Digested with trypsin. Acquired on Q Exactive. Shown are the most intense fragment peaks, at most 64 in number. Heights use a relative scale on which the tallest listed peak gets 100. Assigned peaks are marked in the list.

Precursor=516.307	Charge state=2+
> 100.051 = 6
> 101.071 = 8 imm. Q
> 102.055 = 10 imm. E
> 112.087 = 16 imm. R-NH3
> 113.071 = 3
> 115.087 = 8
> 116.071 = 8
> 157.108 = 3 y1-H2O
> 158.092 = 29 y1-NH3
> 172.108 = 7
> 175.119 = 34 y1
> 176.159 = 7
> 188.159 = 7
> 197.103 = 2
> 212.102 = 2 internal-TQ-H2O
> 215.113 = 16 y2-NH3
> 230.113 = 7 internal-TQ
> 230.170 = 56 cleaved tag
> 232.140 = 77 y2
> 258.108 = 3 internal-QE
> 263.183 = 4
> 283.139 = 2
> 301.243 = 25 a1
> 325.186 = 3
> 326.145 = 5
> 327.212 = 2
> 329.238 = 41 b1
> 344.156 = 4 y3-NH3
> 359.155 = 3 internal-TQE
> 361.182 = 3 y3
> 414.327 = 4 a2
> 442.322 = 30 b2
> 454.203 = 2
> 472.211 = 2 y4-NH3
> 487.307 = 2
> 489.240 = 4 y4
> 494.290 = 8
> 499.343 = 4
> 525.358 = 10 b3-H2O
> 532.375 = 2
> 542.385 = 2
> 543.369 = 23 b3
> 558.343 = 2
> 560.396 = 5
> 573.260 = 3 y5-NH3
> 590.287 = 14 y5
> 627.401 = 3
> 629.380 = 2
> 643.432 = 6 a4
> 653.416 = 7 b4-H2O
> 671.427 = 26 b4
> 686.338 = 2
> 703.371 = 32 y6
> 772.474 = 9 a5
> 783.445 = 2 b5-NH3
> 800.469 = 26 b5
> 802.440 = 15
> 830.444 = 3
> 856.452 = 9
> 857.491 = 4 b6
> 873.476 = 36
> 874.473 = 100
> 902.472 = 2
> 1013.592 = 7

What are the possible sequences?
[+229.1629]-VITQEGR
How sure: 99%

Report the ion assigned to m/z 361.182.
m/z 361.182 is y3: the last 3 residues (EGR), charge 1+.